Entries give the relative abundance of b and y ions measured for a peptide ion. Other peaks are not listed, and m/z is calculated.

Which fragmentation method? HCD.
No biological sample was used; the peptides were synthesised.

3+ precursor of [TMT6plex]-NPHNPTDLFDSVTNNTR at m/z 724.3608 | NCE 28
175.1190=2 [y1]
276.1666=4 [y2]
289.6660=15 [b3++]
344.2131=9 [b1]
346.6875=70 [b4++]
390.2096=2 [y3]
395.2139=7 [b5++]
441.2659=3 [b2]
445.7377=15 [b6++]
503.2512=100 [b7++]
504.2525=12 [y4]
559.7932=47 [b8++]
578.3248=24 [b3]
605.3002=26 [y5]
633.3275=15 [b9++]
690.8409=25 [b10++]
691.8309=3 [y12++]
692.3677=37 [b4]
704.3686=12 [y6]
734.3569=10 [b11++]
740.3574=18 [y13++]
783.8911=2 [b12++]
791.4006=26 [y7]
797.3788=3 [y14++]
834.4150=1 [b13++]
906.4276=36 [y8]
1005.4951=3 [b7]
1053.4960=30 [y9]
1118.5792=1 [b8]
1166.5801=12 [y10]
1281.6069=12 [y11]
1382.6547=3 [y12]
1479.7074=10 [y13]

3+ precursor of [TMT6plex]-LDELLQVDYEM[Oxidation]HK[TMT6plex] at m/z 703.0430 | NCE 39
257.1710=32 [y2++]
330.6887=9 [y3++]
343.2543=11 [b1]
376.2757=67 [y1]
395.2100=2 [y4++]
458.2812=24 [b2]
476.7416=6 [y5++]
513.3347=51 [y2]
534.2551=2 [y6++]
583.7893=1 [y7++]
587.3238=58 [b3]
660.3701=7 [y3]
700.4079=100 [b4]
789.4127=3 [y4]
813.4919=51 [b5]
941.5505=28 [b6]
952.4760=2 [y5]
1040.6189=4 [b7]
1067.5029=3 [y6]
1155.6459=14 [b8]
1166.5713=1 [y7]
1318.7092=1 [b9]

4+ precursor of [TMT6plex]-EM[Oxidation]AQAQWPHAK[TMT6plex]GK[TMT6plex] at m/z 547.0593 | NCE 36
333.5552=12 [y5+++]
359.2128=3 [b1]
365.9062=15 [y6+++]
376.2757=6 [y1]
395.7812=8 [y3++]
427.9326=1 [y7+++]
431.2997=26 [y4++]
433.2972=5 [y2]
494.2978=1 [y9+++]
499.8292=31 [y5++]
506.2482=6 [b2]
548.3556=100 [y6++]
577.2853=6 [b3]
641.3953=10 [y7++]
705.3439=11 [b4]
740.9431=4 [y9++]
776.3810=10 [b5]
790.5551=1 [y3]
861.5922=3 [y4]
904.4396=19 [b6]
1090.5189=2 [b7]
1095.7039=1 [y6]

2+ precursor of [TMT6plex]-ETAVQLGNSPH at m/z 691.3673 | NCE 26
156.0768=19 [y1]
253.1295=100 [y2]
340.1616=14 [y3]
359.2128=6 [b1]
454.2045=4 [y4]
460.2605=3 [b2]
511.2259=12 [y5]
531.2976=7 [b3]
624.3100=8 [y6]
630.3660=16 [b4]
752.3686=3 [y7]
758.4246=20 [b5]
851.4370=1 [y8]
871.5087=14 [b6]
928.5301=6 [b7]
1023.5218=2 [y10]
1042.5730=14 [b8]
1129.6051=37 [b9]
1226.6578=3 [b10]

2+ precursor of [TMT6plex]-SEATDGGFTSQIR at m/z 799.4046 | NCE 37
175.1190=41 [y1]
288.2030=7 [y2]
317.2022=20 [b1]
416.2616=4 [y3]
446.2448=36 [b2]
503.2936=7 [y4]
517.2819=19 [b3]
604.3413=5 [y5]
618.3297=11 [b4]
733.3566=51 [b5]
751.4097=3 [y6]
790.3781=24 [b6]
808.4312=5 [y7]
847.3995=44 [b7]
865.4526=100 [y8]
980.4796=12 [y9]
994.4679=20 [b8]
1081.5272=11 [y10]
1095.5156=7 [b9]
1152.5643=19 [y11]
1182.5476=5 [b10]
1281.6069=9 [y12]
1310.6062=5 [b11]
1423.6903=8 [b12]

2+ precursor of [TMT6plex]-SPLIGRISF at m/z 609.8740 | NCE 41
166.0863=13 [y1]
253.1183=16 [y2]
317.2022=53 [b1]
366.2024=2 [y3]
414.2550=3 [b2]
427.2765=40 [b6++]
483.8185=3 [b7++]
522.3035=4 [y4]
527.3391=100 [b3]
579.3250=14 [y5]
640.4232=39 [b4]
692.4090=15 [y6]
697.4446=17 [b5]
805.4930=10 [y7]
902.5458=64 [y8]